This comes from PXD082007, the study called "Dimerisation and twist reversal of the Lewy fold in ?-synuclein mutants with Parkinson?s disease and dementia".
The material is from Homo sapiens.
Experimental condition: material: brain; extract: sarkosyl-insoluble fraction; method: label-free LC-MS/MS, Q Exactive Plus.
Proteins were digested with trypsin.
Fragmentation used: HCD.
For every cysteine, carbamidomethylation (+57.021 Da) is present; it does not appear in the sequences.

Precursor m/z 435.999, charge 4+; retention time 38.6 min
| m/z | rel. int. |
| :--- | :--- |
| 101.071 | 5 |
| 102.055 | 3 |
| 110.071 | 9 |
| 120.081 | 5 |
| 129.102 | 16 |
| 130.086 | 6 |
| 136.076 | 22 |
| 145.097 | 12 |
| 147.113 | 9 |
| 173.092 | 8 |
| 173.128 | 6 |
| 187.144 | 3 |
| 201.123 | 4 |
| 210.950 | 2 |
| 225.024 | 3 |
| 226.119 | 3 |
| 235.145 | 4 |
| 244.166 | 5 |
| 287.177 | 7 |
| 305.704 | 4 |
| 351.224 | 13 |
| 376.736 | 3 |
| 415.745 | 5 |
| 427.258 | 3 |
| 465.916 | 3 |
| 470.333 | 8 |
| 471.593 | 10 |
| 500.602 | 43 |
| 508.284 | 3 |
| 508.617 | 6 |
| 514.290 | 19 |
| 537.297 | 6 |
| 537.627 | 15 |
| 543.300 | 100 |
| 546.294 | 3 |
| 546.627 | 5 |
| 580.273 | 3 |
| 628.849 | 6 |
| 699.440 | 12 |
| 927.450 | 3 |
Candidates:
1. LSQRPTVEELRERK [good, 90%]
Elemental formula: C73H129N25O24 | Intensity explained: 48% | Backbone bonds with an ion: 6 of 13 | Protein's organism: Homo sapiens | Order not fixed by the main ion series: Q3-R4, P5-E8, L10-R13
Annotation: Q immonium (101.071), E immonium (102.055), y(1)-H2O (129.102), y(1)-NH3 (130.086), y(1) (147.113), a(2) (173.128), b(2) (201.123), y(5)++ (351.224), y(6)++ (415.745), y(12)+++ (514.290), y(13)+++ (543.300), y(10)++ (628.849)